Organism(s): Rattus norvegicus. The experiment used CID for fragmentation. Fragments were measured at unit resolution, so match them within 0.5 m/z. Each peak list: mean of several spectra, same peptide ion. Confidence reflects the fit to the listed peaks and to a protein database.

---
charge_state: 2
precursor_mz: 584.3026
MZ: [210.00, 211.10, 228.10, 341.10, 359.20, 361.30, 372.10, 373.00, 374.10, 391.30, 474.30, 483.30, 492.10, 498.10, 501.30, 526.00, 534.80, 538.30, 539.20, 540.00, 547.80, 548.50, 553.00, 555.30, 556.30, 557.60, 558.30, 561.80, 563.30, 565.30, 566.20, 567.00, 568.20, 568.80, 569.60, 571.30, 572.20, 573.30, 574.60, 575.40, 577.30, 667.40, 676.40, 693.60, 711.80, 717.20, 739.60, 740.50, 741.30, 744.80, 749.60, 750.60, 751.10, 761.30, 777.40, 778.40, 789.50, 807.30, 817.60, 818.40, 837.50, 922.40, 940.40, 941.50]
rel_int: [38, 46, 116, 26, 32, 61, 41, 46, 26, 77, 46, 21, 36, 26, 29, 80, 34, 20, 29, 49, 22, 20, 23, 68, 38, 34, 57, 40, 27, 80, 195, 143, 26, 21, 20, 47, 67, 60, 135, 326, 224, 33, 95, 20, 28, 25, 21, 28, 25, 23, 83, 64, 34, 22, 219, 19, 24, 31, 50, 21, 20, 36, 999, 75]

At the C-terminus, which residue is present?
R = arginine.

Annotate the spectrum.
ion	m/z
y2	361.30
y4	577.30
y5	676.40
y6	777.40
y7	940.40
y8^2	534.80
b2	228.10
b3	391.30
y7-H2O	922.40
y8-H2O^2	526.00
b2-NH3	211.10
b7-H2O	789.50
a5	563.30
prec-H2O^2	575.40
y6 iso1	778.40
y7 iso1	941.50

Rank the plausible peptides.
VQYTVCIWR
Conf.: 99%

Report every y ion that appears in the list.
y2, y4, y5, y6, y7 and y8.